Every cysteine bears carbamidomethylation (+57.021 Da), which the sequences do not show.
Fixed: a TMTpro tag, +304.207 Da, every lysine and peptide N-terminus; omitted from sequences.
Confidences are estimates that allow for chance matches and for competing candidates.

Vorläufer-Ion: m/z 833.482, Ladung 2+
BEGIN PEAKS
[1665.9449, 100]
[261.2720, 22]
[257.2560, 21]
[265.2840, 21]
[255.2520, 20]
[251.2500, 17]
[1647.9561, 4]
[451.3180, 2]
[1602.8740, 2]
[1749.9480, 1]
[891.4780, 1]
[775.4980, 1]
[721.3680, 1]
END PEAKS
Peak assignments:
y1: 451.3180
y4: 775.4980
b4: 721.3680
b6: 891.4780
Top candidate: TEEGLGPNIK
Est. probability: 0.90
PTMs: only the fixed ones | Calculated monoisotopic mass: 1664.9594 Da | Share of listed intensity explained: 2% | Bonds covered: 3 of 9 | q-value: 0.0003 | Neutral mass: 1664.949 Da | Order not fixed by the main ion series: T1-G4, L5-G6, P7-I9

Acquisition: This sample is of Cricetulus griseus origin. Experimental condition: run type: fraction series; strain: CHO-K1 GS; material: cells; extract: tryptic peptides, high pH reversed-phase fraction; fraction: fraction 2. The digest was prepared with trypsin. The mass spectrometer was timsTOF Pro.